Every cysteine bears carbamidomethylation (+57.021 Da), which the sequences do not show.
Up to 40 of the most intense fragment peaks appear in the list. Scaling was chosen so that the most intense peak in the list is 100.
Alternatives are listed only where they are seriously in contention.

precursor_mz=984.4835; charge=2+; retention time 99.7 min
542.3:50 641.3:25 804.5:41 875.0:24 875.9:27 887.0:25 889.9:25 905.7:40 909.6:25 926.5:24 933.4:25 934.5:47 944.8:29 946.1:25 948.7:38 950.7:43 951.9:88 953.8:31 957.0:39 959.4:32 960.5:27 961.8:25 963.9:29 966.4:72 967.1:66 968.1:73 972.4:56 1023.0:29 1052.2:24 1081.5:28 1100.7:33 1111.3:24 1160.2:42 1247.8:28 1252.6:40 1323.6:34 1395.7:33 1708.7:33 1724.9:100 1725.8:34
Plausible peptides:
- DTESLVAAM(ox)ETYVANIPK [very strong]
Modified residues: oxidation on M9
Intensity explained: 27%
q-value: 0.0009
Order not shown by the fragments: D1-V6, A8-M9, A14-I16, P17-K18
Assigned peaks: y_5 (542.3); y_6 (641.3); y_7 (804.5); y_8 (905.7); b_9 (934.5); y_11 (1252.6); y_12 (1323.6); b_16 (1724.9); b_16 M+1 (1725.8)

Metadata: enzyme=trypsin. Fragmented by CID. Expect fragment mass errors of up to 0.5 m/z.